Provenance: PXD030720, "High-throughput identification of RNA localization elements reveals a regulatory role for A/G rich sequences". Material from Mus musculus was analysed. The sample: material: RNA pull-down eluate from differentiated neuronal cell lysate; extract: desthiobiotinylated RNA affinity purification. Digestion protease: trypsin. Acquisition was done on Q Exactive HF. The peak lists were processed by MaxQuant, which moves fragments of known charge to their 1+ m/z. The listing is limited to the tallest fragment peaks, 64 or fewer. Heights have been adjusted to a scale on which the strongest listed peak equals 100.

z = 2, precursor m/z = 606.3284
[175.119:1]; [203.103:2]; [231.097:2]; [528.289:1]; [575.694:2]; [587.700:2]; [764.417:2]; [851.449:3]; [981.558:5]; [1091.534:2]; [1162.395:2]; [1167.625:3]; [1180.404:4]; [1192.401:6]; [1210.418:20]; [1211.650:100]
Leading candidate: TELSPRPGAAGR - 90%
Modified residues: none; Monoisotopic mass: 1210.6418 Da; Source protein: Translation initiation factor eIF2B subunit delta (Eif2b4, Q61749); Residues: 18-29; Taxon: Mus musculus; Residues the ladder does not order: T1-E2, L3-R6, P7-G11
Interpreted peaks: 175.119 = y1 | 528.289 = y6 | 981.558 = y10 | 231.097 = b2 | 764.417 = y8-NH3 | 851.449 = y9-NH3 | 203.103 = a2 | 1211.650 = prec